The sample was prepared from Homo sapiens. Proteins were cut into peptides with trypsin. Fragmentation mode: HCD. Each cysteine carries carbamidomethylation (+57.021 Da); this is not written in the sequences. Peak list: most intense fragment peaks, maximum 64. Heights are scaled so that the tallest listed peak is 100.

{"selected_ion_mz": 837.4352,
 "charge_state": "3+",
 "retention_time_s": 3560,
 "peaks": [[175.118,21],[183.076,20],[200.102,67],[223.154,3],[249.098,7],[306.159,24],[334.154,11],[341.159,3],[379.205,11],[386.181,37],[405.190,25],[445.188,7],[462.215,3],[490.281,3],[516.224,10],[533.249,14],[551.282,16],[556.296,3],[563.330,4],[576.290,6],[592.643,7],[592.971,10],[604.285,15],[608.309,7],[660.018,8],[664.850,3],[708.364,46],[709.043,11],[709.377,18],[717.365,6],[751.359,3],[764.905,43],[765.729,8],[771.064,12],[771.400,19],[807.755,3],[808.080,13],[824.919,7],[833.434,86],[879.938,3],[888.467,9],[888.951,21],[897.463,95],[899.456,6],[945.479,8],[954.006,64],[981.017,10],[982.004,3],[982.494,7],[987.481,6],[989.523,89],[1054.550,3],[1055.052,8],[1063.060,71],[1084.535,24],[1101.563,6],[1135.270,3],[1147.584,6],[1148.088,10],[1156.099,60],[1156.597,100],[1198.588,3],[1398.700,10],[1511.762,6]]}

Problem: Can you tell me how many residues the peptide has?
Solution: Residues: 21.

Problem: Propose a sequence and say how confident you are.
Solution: AQWFAIQHISLNPPRCTIAMR
ID confidence: secure, 99%
Runners-up: none close

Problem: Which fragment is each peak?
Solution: {"175.118": "y1", "183.076": "b2-NH3", "200.102": "b2", "306.159": "y2", "334.154": "WF internal", "379.205": "IQH internal", "386.181": "b3", "405.190": "WFA internal", "462.215": "QWF internal", "490.281": "y4", "516.224": "b4-NH3", "533.249": "b4", "551.282": "y9 2+", "576.290": "a5", "604.285": "b5", "608.309": "y10 2+", "664.850": "y11 2+", "708.364": "y12 2+", "709.043": "y18 3+", "709.377": "y18 3+ iso1", "717.365": "b6", "751.359": "y6", "764.905": "y13 2+", "771.064": "y19 3+", "771.400": "y19 3+ iso1", "824.919": "y14-NH3 2+", "833.434": "y14 2+", "888.467": "y15-H2O 2+", "888.951": "y15-NH3 2+", "897.463": "y15 2+", "954.006": "y16 2+", "981.017": "y17-NH3 2+", "982.494": "b8", "987.481": "y8-NH3", "989.523": "y17 2+", "1054.550": "y18-NH3 2+", "1055.052": "y18-NH3 2+ iso1", "1063.060": "y18 2+", "1084.535": "y9-NH3", "1101.563": "y9", "1147.584": "y19-NH3 2+", "1148.088": "y19-NH3 2+ iso1", "1156.099": "y19 2+", "1156.597": "y19 2+ iso1", "1198.588": "y10-NH3", "1398.700": "y12-NH3"}